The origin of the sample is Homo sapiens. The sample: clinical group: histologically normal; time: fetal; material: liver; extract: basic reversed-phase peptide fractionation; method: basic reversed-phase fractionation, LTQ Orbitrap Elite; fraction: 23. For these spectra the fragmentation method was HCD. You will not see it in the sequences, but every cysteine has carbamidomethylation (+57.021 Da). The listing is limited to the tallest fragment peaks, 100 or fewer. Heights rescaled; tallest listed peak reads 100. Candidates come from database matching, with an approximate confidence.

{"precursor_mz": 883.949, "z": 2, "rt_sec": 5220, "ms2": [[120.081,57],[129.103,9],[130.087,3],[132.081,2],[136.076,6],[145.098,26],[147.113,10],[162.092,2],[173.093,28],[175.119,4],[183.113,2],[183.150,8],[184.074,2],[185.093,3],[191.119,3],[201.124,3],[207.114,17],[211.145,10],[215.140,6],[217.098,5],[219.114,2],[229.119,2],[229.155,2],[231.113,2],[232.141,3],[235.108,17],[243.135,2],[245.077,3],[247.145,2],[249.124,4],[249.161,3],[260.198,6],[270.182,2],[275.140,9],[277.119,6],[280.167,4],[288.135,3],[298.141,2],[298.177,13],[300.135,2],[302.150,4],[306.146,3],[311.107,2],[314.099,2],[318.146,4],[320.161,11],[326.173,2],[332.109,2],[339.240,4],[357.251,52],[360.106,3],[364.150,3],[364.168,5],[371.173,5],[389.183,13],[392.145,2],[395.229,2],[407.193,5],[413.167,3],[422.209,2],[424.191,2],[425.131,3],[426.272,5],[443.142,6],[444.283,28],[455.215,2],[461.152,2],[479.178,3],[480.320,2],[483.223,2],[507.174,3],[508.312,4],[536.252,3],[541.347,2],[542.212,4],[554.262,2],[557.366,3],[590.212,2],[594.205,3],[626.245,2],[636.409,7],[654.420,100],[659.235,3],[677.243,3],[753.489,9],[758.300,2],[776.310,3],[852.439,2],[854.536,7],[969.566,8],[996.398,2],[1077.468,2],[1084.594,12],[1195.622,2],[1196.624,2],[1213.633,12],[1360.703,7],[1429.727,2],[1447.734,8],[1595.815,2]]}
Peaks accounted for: 120.081 is Imm-F, 129.103 is y1-H2O, 130.087 is y1-NH3, 145.098 is a2, 147.113 is y1, 173.093 is b2, 183.113 is internal-TV-H2O, 183.150 is internal-PL-CO, 185.093 is internal-SP, 191.119 is internal-AF-CO, 201.124 is internal-TV, 207.114 is internal-FS-CO, 211.145 is internal-PL, 217.098 is internal-FS-H2O, 219.114 is internal-AF, 235.108 is internal-FS, 245.077 is internal-ED, 249.124 is internal-FE-CO, 260.198 is y2, 277.119 is internal-FE, 280.167 is internal-TVP-H2O, 288.135 is internal-AFS-H2O, 298.177 is internal-TVP, 302.150 is b3-H2O, 306.146 is internal-AFS, 314.099 is internal-DDT-H2O, 320.161 is b3, 332.109 is internal-DDT, 339.240 is y3-H2O, 357.251 is y3, 360.106 is internal-EDD, 364.150 is internal-SFE, 389.183 is b4-H2O, 392.145 is internal-FED, 395.229 is internal-PLSP, 407.193 is b4, 426.272 is y4-H2O, 444.283 is y4, 461.152 is internal-EDDT, 479.178 is internal-SFED, 507.174 is internal-FEDD, 508.312 is internal-PLSPL, 536.252 is b5-H2O, 554.262 is b5, 557.366 is y5, 636.409 is y6-H2O, 654.420 is y6, 753.489 is y7, 854.536 is y8, 969.566 is y9, 996.398 is b9-H2O, 1084.594 is y10, 1195.622 is y11-H2O, 1196.624 is y11-H2O isotope, 1213.633 is y11, 1360.703 is y12, 1429.727 is y13-H2O, 1447.734 is y13
Ranked matches:
* TAFSFEDDTVPLSPLK | 99%
PTMs: none; Chemical formula: C81H123N17O27; Taxon: Homo sapiens; Precursor neutral mass: 1765.883 Da; Stretches of unproven order: T1-A2